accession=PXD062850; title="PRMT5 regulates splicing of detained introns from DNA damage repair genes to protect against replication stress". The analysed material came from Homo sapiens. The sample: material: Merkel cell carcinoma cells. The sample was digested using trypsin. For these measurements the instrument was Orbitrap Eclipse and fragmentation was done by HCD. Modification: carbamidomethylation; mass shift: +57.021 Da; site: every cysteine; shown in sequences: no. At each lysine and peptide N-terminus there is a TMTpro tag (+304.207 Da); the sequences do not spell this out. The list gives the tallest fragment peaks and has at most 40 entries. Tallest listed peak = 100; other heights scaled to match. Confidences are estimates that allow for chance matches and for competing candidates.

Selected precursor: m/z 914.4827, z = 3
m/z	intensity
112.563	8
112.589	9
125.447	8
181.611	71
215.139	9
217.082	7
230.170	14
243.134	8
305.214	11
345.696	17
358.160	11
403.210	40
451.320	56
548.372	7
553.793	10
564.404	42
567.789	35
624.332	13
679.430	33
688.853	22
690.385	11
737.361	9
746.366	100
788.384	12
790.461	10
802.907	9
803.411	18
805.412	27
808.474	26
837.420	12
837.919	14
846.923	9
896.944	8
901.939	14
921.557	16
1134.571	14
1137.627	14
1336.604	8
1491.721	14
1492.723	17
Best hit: RNDDISELEDLSELEDLK
Confidence: 0.99
Alternative assignments: none
Molecular formula: C104[13C]14H195N25[15N]4O44
Calculated monoisotopic mass: 2740.4264 Da
Bond coverage: 12 of 17
Source protein: SWI/SNF-related matrix-associated actin-dependent regulator of chromatin subfamily A containing DEAD/H box 1 (SMARCAD1, Q9H4L7)
Protein positions: 141-158
Species: Homo sapiens
Observed mass: 2740.426 Da
Labelled peaks: 215.14 int(EL-CO), 217.08 int(SE), 243.13 int(EL), 305.21 cleaved tag, 345.70 b3++, 358.16 int(LED), 403.21 b4++, 451.32 y1, 564.40 y2, 567.79 b7++, 624.33 b8++, 679.43 y3, 688.85 b9++, 690.39 b3, 737.36 b10-H2O++, 746.37 b10++, 788.38 b4-NH3, 790.46 y4-H2O, 802.91 b11++, 805.41 b4, 808.47 y4, 837.42 b12-H2O++, 837.92 b12-H2O++ M+1, 901.94 b13-H2O++, 921.56 y5, 1134.57 b7, 1137.63 y7, 1491.72 b10, 1492.72 b10 M+1